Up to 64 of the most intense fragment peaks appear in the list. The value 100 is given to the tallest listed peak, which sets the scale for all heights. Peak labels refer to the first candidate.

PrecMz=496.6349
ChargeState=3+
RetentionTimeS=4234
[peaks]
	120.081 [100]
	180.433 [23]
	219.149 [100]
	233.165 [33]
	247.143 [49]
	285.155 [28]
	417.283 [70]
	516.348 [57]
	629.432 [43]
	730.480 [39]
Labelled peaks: 417.283 -> y3 +VK(+43.01)K; 516.348 -> y4 +V; 629.432 -> y5 +L; 730.480 -> y6 +T; 247.143 -> b2 +VF; 219.149 -> a2; 285.155 -> int. IGN; 120.081 -> immonium F
Leading candidate: VFIGNLNTLVVK(+43.01)K
Posterior probability: 0.30
Next best: VFIGNLNTLVVKK(+43.01) (confidence 0.05); other (confidence 0.65)
The peaks do not settle the modification site.
Neutral mass: 1486.883 Da

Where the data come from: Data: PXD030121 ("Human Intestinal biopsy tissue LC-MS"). Sampled organism(s): Homo sapiens. Sample conditions: material: colon biopsy tissue; clinical group: severe ulcerative colitis; treatment: none (no infliximab history). Protein cleavage by trypsin. The fragmentation method was HCD, and the measurements were made on Orbitrap Exploris 480.